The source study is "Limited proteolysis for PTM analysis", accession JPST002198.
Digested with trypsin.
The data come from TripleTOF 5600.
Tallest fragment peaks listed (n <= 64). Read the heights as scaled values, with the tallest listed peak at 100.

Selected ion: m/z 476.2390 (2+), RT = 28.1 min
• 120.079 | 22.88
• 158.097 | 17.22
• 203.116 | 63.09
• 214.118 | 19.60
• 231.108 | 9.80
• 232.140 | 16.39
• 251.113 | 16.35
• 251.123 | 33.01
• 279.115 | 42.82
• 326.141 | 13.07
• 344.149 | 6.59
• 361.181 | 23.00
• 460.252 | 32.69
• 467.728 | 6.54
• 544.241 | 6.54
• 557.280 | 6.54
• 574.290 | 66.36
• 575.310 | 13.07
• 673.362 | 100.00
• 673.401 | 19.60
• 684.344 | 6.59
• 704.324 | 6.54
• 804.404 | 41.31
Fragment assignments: imm. F (120.079), internal VN (214.118), y2 (232.140), a2 (251.123), b2 (279.115), y3 (361.181), y4 (460.252), precursor-NH3²⁺ (467.728), y5 (574.290), y6 (673.362), y7 (804.404)
Best hit: FMVNVEGR (confident, 99%)
Formula: C41H66N12O12S | Monoisotopic mass: 950.4644 Da | Error: -1.0 ppm | Intensity explained: 69% | Bond coverage: 6 of 7 | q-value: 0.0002 | Neutral mass: 950.463 Da